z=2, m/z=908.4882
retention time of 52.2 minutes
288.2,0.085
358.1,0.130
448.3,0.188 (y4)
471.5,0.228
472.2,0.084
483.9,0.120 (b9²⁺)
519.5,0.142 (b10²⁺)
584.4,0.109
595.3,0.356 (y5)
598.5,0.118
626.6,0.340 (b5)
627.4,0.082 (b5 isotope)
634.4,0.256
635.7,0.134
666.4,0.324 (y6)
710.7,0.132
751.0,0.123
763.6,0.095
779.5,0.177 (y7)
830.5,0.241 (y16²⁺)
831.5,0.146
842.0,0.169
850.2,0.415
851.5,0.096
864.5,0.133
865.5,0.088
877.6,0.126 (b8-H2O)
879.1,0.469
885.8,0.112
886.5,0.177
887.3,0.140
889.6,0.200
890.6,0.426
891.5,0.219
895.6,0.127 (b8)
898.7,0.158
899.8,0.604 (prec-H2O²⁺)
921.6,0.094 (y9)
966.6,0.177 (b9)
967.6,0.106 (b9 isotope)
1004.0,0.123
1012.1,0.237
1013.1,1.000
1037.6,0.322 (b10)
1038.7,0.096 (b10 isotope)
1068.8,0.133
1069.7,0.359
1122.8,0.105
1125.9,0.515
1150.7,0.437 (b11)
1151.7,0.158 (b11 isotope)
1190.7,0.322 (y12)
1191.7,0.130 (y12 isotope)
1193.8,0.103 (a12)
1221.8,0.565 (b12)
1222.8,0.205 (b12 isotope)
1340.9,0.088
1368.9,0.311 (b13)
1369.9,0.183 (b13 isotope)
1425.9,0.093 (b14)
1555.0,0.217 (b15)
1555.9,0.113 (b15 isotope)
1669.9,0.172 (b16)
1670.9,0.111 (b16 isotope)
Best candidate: RIINEPTAAALAFGEDK
Probability: 0.99
Bond coverage: 11 of 16; Protein: Chaperone protein DnaK (dnaK, A0A1E7YMD0); Protein positions: 167-183; Order not shown by the fragments: I2-E5, P6-A8

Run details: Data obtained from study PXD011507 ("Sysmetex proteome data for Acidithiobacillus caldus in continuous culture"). Organism: Acidithiobacillus caldus. Conditions of this sample: strain: DSM 8584; genome: GCF_000175575.2; setting: axenic continuous culture, 38 °C; medium: Mackintosh basal salt medium with 5 mM potassium tetrathionate, pH 2.0. Cleaved with trypsin. Instrument used: LTQ Orbitrap Elite. Fragmentation used: CID. Low-resolution MS/MS; allow 0.5 m/z on fragment masses.